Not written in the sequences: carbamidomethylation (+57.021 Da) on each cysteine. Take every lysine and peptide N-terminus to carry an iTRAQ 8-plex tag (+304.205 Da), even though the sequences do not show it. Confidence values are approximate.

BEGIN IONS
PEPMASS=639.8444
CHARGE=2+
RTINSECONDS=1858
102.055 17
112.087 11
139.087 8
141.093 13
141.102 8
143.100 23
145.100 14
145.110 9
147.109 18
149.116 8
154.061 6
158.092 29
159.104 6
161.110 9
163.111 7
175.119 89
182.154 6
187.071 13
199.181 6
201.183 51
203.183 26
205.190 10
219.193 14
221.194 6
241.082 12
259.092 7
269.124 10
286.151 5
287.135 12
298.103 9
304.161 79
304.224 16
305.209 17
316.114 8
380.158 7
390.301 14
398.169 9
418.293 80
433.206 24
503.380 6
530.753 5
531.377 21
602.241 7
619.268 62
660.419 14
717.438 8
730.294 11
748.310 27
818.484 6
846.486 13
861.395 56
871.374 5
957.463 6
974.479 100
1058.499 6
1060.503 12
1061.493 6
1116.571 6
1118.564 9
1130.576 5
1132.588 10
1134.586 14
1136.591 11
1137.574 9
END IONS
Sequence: LLEGEEER
ID confidence: 99%
Modifications: only the fixed ones
Theoretical neutral mass: 1277.6770 Da
Share of listed intensity explained: 55%
Cleavages seen: 7 of 7
Observed mass: 1277.674 Da
Fragment annotation:
mz,ion
102.055,imm. E
112.087,imm. R-NH3
158.092,y1-NH3
175.119,y1
187.071,internal EG
241.082,internal EE-H2O
259.092,internal EE
286.151,y2-H2O
287.135,y2-NH3
298.103,internal EGE-H2O
304.161,y2
316.114,internal EGE
390.301,a1
418.293,b1
433.206,y3
503.380,a2
531.377,b2
602.241,y5-NH3
619.268,y5
660.419,b3
717.438,b4
730.294,y6-H2O
748.310,y6
846.486,b5
861.395,y7

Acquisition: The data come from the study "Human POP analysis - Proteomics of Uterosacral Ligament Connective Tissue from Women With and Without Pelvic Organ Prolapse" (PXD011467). Taxon: Homo sapiens. The sample: material: uterosacral ligament connective tissue. Digestion was done with trypsin. Mass spectrometer used: Q Exactive.